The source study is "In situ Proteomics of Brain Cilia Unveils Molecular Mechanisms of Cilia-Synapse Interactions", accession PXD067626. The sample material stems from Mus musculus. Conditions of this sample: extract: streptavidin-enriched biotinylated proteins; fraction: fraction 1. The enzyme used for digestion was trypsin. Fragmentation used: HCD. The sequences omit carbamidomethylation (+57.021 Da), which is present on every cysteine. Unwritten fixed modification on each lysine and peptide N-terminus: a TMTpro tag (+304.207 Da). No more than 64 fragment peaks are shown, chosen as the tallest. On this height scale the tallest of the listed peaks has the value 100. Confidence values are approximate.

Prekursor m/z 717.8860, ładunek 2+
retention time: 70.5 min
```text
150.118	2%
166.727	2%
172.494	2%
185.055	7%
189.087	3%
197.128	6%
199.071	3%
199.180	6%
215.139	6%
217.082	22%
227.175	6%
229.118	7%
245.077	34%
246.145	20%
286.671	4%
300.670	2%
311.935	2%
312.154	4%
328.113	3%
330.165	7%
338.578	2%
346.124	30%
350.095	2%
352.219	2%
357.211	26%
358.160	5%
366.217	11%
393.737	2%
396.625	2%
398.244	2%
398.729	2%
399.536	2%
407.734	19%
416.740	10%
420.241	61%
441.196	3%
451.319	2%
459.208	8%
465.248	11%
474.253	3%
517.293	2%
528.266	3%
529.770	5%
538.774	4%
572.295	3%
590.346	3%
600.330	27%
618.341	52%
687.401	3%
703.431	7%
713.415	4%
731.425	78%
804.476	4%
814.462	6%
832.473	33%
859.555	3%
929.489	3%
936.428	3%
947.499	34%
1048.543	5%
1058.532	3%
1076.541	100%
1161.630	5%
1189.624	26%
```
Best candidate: DPTLTDELLN (confident, 99%)
Modifications: only the fixed ones
Formula: C56[13C]7H104N12[15N]2O23
Calculated mass: 1433.7574 Da
Share of listed intensity explained: 81%
Cleavages seen: 8 of 9
Source protein: Acetyl-CoA carboxylase 1 (Acaca, Q5SWU9)
Organism: Mus musculus
Neutral mass: 1433.757 Da
Cleavage: one end was not made by the enzyme
Assigned peaks:
mz,ion
1076.541,b7
731.425,b4
420.241,b1
618.341,b3
245.077,internal DE
947.499,b6
832.473,b5
346.124,internal TDE
600.330,b3-H2O
1189.624,b8
217.082,internal TD
246.145,y2
459.208,internal LTDE
330.165,internal LTD
229.118,y2-NH3
703.431,a4
814.462,b5-H2O
197.128,internal TL-H2O
199.180,internal LL-CO
215.139,internal TL
227.175,internal LL
1161.630,a8
1048.543,a7
358.160,internal DEL
312.154,internal LTD-H2O
713.415,b4-H2O
804.476,a5
929.489,b6-H2O
328.113,internal TDE-H2O
199.071,internal TD-H2O
528.266,internal PTLTD
590.346,a3
189.087,internal TD-CO
1058.532,b7-H2O
517.293,b2